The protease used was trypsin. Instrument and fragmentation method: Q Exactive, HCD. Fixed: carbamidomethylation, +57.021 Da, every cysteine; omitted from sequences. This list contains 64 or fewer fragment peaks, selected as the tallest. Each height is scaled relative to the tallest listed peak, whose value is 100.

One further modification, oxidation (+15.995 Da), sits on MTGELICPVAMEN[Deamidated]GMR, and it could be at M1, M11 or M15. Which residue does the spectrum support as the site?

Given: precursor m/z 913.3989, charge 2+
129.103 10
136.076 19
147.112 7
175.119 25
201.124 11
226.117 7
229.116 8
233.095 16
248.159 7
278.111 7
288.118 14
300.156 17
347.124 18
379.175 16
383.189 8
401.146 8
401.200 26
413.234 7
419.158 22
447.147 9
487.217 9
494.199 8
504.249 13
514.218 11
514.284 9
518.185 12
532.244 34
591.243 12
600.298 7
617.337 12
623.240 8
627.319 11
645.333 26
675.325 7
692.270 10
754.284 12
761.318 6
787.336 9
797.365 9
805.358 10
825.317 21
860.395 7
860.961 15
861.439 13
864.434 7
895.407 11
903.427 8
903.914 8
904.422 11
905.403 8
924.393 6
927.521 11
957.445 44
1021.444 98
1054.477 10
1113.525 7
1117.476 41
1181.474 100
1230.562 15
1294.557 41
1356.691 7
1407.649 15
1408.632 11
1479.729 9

For y3 at 379.175, y4 at 494.199 and y5 at 623.240, M15 gives a match and placement on M11 gives none. The ion evidence from y9 at 1021.444, y10 at 1181.474 and y11 at 1294.557 matches a modified M15 and not a modification on M1. Position of the modification: M15. Written out: MTGELICPVAMEN[Deamidated]GM[Oxidation]R.

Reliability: 99%
Peak assignments:
y1 175.119
b2 233.095
TGE internal 288.118
GEL internal 300.156
y3 379.175
b4-H2O 401.146
TGEL internal 401.200
b4 419.158
y4 494.199
a5 504.249
b5 532.244
y10²⁺ 591.243
a6 617.337
y5 623.240
b6-H2O 627.319
b6 645.333
y6 754.284
b7-H2O 787.336
y14²⁺ 797.365
b7 805.358
y7 825.317
y8-CH4SO 860.395
y8 924.393
y9-CH4SO 957.445
y9 1021.444
y10-CH4SO 1117.476
y10 1181.474
y11-CH4SO 1230.562
y11 1294.557
y12 1407.649